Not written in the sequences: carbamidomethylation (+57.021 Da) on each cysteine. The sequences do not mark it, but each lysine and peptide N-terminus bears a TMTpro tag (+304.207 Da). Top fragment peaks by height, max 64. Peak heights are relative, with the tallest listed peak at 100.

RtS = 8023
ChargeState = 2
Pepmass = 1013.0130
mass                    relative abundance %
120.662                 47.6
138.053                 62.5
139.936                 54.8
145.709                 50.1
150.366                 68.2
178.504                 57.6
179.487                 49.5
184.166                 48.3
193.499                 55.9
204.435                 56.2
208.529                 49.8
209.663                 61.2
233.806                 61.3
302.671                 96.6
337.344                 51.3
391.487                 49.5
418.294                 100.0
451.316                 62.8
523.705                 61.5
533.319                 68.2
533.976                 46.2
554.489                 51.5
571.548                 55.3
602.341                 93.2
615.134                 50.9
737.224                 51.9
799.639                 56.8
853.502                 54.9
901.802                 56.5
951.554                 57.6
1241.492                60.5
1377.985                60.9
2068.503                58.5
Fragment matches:
y1 +K	451.316
y6	951.554
b1 +I	418.294
b2 +D	533.319
b3-H3PO4	602.341
Candidates, best first:
#1 IDS[Phospho]LM[Oxidation]NAVGCLK (confidence 90%)
Modified residues: phosphorylation on S3 and oxidation on M5; Theoretical neutral mass: 2024.0333 Da; Intensity explained: 19%; Bond coverage: 4 of 11; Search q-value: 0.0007; Measured neutral mass: 2024.011 Da; Order not fixed by the main ion series: S3-N6, A7-L11

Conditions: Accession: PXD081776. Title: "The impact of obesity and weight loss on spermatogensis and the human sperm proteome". Derived from Homo sapiens. The protein sample was treated with trypsin for digestion. Spectra were acquired by HCD fragmentation; the instrument was Q Exactive.